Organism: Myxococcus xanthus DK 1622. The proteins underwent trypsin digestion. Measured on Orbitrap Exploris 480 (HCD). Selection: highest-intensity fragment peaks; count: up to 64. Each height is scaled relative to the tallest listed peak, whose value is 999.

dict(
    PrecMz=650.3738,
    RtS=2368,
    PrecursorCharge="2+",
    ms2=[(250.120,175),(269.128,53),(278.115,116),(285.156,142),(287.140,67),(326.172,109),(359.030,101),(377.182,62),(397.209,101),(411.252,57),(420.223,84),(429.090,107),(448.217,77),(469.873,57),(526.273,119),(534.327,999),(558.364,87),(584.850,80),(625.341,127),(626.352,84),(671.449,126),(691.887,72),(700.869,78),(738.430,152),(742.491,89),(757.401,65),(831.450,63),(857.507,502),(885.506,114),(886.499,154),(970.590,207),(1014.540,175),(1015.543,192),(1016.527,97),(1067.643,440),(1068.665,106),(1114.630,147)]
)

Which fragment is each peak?
  326.172 int(PLD)
  397.209 int(PLDA)
  534.327 y10 2+
  558.364 y5
  584.850 y11 2+
  671.449 y6
  742.491 y7
  857.507 y8
  970.590 y9
  1067.643 y10

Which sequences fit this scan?
- MTPLDALNLLAK	0.99

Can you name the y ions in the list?
y5, y6, y7, y8, y9, y10 and y11.

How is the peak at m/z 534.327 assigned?
m/z 534.327, ion y10 2+, the last 10 residues (PLDALNLLAK), charge 2+.

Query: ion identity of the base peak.
At m/z 534.327: y10 2+, corresponding to the last 10 residues (PLDALNLLAK), charge 2+.

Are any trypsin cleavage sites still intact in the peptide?
Zero.